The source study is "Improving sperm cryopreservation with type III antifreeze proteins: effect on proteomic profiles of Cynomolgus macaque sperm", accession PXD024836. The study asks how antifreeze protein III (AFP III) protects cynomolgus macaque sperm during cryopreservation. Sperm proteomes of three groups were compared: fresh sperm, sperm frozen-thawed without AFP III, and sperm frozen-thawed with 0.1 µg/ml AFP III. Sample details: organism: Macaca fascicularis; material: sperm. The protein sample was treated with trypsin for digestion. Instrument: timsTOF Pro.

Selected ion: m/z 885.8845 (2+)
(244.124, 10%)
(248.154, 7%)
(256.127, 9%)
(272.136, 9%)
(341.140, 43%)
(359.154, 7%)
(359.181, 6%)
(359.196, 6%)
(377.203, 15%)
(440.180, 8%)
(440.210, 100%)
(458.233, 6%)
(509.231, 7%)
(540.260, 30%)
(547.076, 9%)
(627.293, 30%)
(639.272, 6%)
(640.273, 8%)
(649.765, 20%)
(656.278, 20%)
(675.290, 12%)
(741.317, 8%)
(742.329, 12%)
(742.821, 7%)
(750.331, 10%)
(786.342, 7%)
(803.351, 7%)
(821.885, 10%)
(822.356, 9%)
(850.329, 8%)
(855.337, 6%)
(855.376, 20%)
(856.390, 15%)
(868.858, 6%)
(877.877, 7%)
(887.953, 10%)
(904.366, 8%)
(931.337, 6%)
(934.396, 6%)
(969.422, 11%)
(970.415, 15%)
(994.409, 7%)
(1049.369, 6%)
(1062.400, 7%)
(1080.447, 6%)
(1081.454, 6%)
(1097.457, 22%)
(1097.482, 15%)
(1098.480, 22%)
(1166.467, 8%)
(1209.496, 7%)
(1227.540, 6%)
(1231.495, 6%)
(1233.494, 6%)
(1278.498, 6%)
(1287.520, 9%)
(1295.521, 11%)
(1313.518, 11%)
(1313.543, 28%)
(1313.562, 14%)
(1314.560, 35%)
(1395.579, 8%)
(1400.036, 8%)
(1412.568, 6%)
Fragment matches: 440.210 is b5-18; 341.140 is b4-18; 627.293 is y5; 540.260 is y4; 656.278 is b7-18; 855.376 is y7; 377.203 is y3; 1097.482 is y9; 1313.562 is y11; 1295.521 is y11-18; 969.422 is y8; 244.124 is a3; 750.331 is y13^2; 741.317 is y13-18^2; 1395.579 is y12-17; 359.154 is b4; 1209.496 is y10-17; 1080.447 is y9-17; 1081.454 is y9-17 iso1; 359.196 is y3-18; 458.233 is b5; 1231.495 is b12
Putative peptide: (ac)-SAASVSEQNNNSYETK
Est. probability: 99%
Formula: C71H111N21O32
Theoretical neutral mass: 1769.7704 Da
Mass error: -9.0 ppm
Intensity explained: 48%
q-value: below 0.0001
Precursor neutral mass: 1769.754 Da
Stretches of unproven order: S1-A3, S6-E7, E14-K16